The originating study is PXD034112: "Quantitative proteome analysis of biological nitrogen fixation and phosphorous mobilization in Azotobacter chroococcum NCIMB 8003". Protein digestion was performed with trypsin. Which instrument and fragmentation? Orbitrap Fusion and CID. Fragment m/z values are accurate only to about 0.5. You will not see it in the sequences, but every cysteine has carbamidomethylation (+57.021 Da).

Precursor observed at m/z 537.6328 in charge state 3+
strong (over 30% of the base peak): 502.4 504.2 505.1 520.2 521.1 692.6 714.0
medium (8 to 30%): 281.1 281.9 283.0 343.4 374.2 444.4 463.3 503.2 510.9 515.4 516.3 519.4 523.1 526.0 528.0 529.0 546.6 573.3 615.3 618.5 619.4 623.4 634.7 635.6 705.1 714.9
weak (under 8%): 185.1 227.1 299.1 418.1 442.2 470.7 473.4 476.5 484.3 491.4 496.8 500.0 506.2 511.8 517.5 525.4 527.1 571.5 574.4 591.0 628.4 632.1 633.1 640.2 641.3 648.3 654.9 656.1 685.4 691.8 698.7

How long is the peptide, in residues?
15 amino acid residues.

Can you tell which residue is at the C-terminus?
R (arginine).

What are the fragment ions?
374.2 (y3), 502.4 (y4), 573.3 (y5), 685.4 (y12^2), 714.0 (y13^2), 185.1 (b2), 343.4 (b4), 463.3 (b9^2), 520.2 (b10^2), 619.4 (b12^2), 654.9 (b13^2), 510.9 (b10-H2O^2), 546.6 (b11-H2O^2), 503.2 (y4 isotope)

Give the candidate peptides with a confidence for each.
  ALGTPREEALAQAQR: 99%

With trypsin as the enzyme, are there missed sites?
After R6; 1 in total.

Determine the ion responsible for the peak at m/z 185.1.
Peak m/z 185.1 -> b2: the first 2 residues (AL), charge 1+.